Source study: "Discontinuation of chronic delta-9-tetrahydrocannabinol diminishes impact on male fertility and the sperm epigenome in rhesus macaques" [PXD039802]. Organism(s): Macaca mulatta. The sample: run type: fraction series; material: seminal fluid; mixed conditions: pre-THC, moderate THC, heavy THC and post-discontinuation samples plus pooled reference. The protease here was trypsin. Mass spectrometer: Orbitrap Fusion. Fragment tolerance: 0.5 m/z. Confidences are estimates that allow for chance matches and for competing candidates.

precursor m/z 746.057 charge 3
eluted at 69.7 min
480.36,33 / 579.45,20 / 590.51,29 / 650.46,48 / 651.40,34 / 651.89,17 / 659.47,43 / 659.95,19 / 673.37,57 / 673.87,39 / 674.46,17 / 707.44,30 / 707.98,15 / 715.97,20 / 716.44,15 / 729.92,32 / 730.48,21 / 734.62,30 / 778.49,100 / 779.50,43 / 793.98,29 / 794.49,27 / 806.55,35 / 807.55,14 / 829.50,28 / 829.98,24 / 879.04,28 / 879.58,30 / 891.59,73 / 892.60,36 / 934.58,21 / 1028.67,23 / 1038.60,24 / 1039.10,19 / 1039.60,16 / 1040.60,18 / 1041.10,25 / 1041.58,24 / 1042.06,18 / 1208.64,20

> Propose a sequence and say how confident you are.
(tmtpro)-SVVSEQC(cam)NHLQAVFASR
Reliability: firm

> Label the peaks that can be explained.
480.36: y4, 579.45: y5, 590.51: b3, 650.46: y6, 651.89: y11^2+, 659.47: b4-H2O, 673.37: b9^2+, 715.97: y12^2+, 729.92: b10^2+, 778.49: y7, 779.50: y7 isotope, 793.98: b11^2+, 806.55: b5, 807.55: b5 isotope, 829.50: b12^2+, 879.04: b13^2+, 891.59: y8, 892.60: y8 isotope, 934.58: b6, 1028.67: y9, 1208.64: b8

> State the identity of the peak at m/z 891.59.
It is y8 at m/z 891.59: the last 8 residues (LQAVFASR), charge 1+.

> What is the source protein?
Glypican-4 (GPC4, G7NRL5), residues 85 to 101.